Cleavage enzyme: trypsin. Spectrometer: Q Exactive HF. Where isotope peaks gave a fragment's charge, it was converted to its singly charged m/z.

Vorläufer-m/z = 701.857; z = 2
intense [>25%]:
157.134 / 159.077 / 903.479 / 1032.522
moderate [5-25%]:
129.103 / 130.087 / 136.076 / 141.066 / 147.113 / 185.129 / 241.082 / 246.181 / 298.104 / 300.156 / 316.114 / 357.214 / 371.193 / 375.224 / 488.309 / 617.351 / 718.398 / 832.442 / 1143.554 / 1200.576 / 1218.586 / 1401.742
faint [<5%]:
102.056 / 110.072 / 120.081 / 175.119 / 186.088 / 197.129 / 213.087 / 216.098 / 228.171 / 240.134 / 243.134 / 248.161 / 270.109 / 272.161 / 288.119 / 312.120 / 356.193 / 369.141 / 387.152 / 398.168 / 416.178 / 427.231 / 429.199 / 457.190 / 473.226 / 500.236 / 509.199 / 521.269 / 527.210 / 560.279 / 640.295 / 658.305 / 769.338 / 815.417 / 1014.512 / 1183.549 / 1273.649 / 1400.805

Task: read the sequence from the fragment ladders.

With a charge of 2+, the precursor at m/z 701.857 amounts to 1401.699 Da as a neutral molecule.

y series (read from the C-terminus; start 19.018, water plus a proton):
y1 147.113: +128.095 = K
y2 246.181: +99.068 = V
y3 375.224: +129.043 = E
y4 488.309: +113.085 = L/I
y5 617.351: +129.042 = E
y6 718.398: +101.047 = T
y7 832.442: +114.044 = N
y8 903.479: +71.037 = A
y9 1032.522: +129.043 = E
y10 1218.586: +186.064 = E(+57.02)
From the last y ion up to MH+: 184.12 = possibly A + L/I

Reading from the N-terminal end, the b series starts at a proton (1.007):
b2 185.129: +184.122 = possibly A + L/I
b3 371.193: +186.064 = E(+57.02)
b4 500.236: +129.043 = E

These singly charged ions give only part of the sequence: [184.122 Da]E[Carbamidomethyl]EANTELEVK. L stands for leucine or isoleucine, which have the same mass.

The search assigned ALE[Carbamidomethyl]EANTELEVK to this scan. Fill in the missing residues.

Gap 184.122 -> AL (184.121)
The peptide's calculated mass is 1401.699 Da.

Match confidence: 90%
Ions assigned:
147.11: y1
246.18: y2
375.22: y3
488.31: y4
617.35: y5
718.40: y6
832.44: y7
903.48: y8
1032.52: y9
1218.59: y10
185.13: b2
371.19: b3
500.24: b4
129.10: y1-H2O
130.09: y1-NH3
228.17: y2-H2O
357.21: y3-H2O
815.42: y7-NH3
1014.51: y9-H2O
1200.58: y10-H2O
769.34: b7-NH3
157.13: a2
186.09: int(AN)
216.10: int(NT)
243.13: int(EL)
272.16: int(LE[Carbamidomethyl]-CO)
288.12: int(E[Carbamidomethyl]E-CO)
298.10: int(E[Carbamidomethyl]E-H2O)
300.16: int(LE[Carbamidomethyl])
316.11: int(E[Carbamidomethyl]E)
369.14: int(E[Carbamidomethyl]EA-H2O)
387.15: int(E[Carbamidomethyl]EA)
416.18: int(EANT)
429.20: int(LE[Carbamidomethyl]E)
473.23: int(TELE)
102.06: imm. E